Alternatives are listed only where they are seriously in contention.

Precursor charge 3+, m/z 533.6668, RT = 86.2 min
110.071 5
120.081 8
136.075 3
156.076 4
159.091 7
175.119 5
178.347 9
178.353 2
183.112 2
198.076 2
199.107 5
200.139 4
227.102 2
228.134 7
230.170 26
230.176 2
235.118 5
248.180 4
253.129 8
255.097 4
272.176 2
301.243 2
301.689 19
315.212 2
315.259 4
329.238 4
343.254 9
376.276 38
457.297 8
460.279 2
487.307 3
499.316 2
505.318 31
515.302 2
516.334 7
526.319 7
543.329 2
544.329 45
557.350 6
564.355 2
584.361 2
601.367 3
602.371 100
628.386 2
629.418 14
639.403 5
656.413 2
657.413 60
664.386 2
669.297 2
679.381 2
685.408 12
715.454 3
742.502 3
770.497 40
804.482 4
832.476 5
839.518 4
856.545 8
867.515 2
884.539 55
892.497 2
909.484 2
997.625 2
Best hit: [+229.1629]-LNSLLNIPEK[+229.1629]
Reliability: high, 99%
PTMs: a TMT 6/10/11-plex tag on the N-terminus and a TMT 6/10/11-plex tag on K10; Precursor mass error: -1.4 ppm; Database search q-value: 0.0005; Species: Homo sapiens; Order not shown by the fragments: none
Peak annotations: y1 +K[+229.1629] = 376.276, y2 +E = 505.318, y3 +P = 602.371, y3++ = 301.689, y4 +I = 715.454, b1 +[+229.1629]-L = 343.254, b2 +N = 457.297, b3 +S = 544.329, b4 +L = 657.413, b5 +L = 770.497, b6 +N = 884.539, b7 +I = 997.625, y2-H2O = 487.307, y3-H2O = 584.361, b3-H2O = 526.319, b4-H2O = 639.403, b6-NH3 = 867.515, a1 = 315.259, a3 = 516.334, a4 = 629.418, a5 = 742.502, a6 = 856.545, int(PE-CO) = 199.107, int(LN-CO) = 200.139, int(PE) = 227.102, int(LN) = 228.134, tag ion = 230.170

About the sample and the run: The study covers Homo sapiens and Mus musculus. Recorded for this sample: material: patient-derived xenograft tumor; clinical group: ER-positive breast cancer; fraction: 04. Digested with trypsin. The instrument in this experiment was LTQ Orbitrap; ions were fragmented by HCD.